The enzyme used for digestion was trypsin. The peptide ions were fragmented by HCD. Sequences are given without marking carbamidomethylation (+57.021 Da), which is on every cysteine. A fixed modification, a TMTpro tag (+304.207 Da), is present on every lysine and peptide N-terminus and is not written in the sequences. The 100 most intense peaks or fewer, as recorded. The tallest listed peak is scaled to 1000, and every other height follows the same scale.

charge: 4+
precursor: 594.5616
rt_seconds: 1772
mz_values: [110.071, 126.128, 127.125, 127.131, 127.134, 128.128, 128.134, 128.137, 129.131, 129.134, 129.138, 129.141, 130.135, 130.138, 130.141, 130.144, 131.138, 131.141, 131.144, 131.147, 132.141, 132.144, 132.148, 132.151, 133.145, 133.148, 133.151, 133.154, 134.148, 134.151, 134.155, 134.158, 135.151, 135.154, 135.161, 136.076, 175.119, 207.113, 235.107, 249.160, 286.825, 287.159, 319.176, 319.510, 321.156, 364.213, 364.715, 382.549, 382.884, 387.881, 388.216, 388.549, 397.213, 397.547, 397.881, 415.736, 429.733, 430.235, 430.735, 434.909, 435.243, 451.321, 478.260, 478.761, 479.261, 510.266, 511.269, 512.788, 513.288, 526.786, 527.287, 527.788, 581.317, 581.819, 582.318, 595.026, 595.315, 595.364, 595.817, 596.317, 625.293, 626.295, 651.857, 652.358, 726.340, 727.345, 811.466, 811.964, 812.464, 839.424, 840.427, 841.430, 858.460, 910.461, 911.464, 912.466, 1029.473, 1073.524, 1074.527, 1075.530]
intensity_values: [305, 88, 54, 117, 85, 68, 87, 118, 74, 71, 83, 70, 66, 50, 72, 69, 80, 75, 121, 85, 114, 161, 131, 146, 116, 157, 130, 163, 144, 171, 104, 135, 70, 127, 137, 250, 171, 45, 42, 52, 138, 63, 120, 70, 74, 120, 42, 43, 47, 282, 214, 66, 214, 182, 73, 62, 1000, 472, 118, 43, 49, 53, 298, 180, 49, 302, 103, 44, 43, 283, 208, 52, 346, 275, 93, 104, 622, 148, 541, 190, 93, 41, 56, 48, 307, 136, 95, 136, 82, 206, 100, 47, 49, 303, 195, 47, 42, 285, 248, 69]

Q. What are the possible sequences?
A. {"RHEMPPHIYAITDTAYR": "almost certain"}

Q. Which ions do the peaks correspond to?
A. immonium H at 110.071 | reporter ion at 126.128 | reporter ion at 127.125 | reporter ion at 127.131 | reporter ion at 127.134 | reporter ion at 128.128 | reporter ion at 128.134 | reporter ion at 128.137 | reporter ion at 129.131 | reporter ion at 129.134 | reporter ion at 129.138 | reporter ion at 129.141 | reporter ion at 130.135 | reporter ion at 130.138 | reporter ion at 130.141 | reporter ion at 130.144 | reporter ion at 131.138 | reporter ion at 131.141 | reporter ion at 131.144 | reporter ion at 131.147 | reporter ion at 132.141 | reporter ion at 132.144 | reporter ion at 132.148 | reporter ion at 132.151 | reporter ion at 133.145 | reporter ion at 133.148 | reporter ion at 133.151 | reporter ion at 133.154 | reporter ion at 134.148 | reporter ion at 134.151 | reporter ion at 134.155 | reporter ion at 134.158 | reporter ion at 135.151 | reporter ion at 135.154 | reporter ion at 135.161 | immonium Y at 136.076 | y1 at 175.119 | internal YA-CO at 207.113 | internal YA at 235.107 | b4+++ at 286.825 | b4+++ isotope at 287.159 | b5+++ at 319.176 | b5+++ isotope at 319.510 | y2-NH3 at 321.156 | b3++ at 364.213 | b3++ isotope at 364.715 | b7+++ at 397.213 | b7+++ isotope at 397.547 | b7+++ 2nd isotope at 397.881 | b4++ at 429.733 | b4++ isotope at 430.235 | b4++ 2nd isotope at 430.735 | b8+++ at 434.909 | b8+++ isotope at 435.243 | b5++ at 478.260 | b5++ isotope at 478.761 | b5++ 2nd isotope at 479.261 | y4 at 510.266 | internal PHIY at 511.269 | b6++ at 526.786 | b6++ isotope at 527.287 | b6++ 2nd isotope at 527.788 | y5 at 625.293 | y5 isotope at 626.295 | b8++ at 651.857 | b8++ isotope at 652.358 | y6 at 726.340 | y6 isotope at 727.345 | y7 at 839.424 | y7 isotope at 840.427 | y7 2nd isotope at 841.430 | b4 at 858.460 | y8 at 910.461 | y8 isotope at 911.464 | y8 2nd isotope at 912.466 | y9 at 1073.524 | y9 isotope at 1074.527 | y9 2nd isotope at 1075.530